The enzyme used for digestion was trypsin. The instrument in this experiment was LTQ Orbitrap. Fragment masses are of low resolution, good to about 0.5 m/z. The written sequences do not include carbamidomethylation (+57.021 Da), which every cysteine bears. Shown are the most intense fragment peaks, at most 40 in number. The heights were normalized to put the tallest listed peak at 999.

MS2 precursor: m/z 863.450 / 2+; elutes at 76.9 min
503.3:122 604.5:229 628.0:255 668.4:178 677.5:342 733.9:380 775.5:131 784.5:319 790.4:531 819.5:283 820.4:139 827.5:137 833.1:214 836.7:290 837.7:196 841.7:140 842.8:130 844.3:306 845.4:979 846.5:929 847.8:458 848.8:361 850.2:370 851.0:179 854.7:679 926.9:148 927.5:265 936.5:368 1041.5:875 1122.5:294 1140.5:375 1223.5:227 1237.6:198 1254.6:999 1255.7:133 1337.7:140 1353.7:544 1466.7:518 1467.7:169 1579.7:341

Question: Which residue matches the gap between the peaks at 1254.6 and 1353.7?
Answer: The residue matching the gap of 99.1 is valine (V), residue mass 99.1.

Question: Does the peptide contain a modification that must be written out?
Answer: Negative.

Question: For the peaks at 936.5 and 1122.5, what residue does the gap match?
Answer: The gap equals 186.0 and corresponds to tryptophan (W), which has a residue mass of 186.1.

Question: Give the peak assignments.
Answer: 503.3 -> y4 | 604.5 -> y5 | 790.4 -> y6 | 927.5 -> y7 | 1041.5 -> y8 | 1140.5 -> y9 | 1254.6 -> y10 | 628.0 -> y10++ | 1353.7 -> y11 | 677.5 -> y11++ | 784.5 -> y13++ | 936.5 -> b9 | 1122.5 -> b10 | 1223.5 -> b11 | 1337.7 -> b12 | 1579.7 -> b14 | 1237.6 -> y10-NH3 | 775.5 -> y13-H2O++ | 668.4 -> b7-NH3 or y11-H2O++ | 733.9 -> y12++ or b13++ | 1466.7 -> y12 or b13 | 854.7 -> precursor-H2O++ | 1255.7 -> y10 isotope

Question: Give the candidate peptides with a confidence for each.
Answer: SATIVNVNHWTNELK
Confidence: 0.99

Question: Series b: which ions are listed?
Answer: b9, b10, b11, b12 and b14.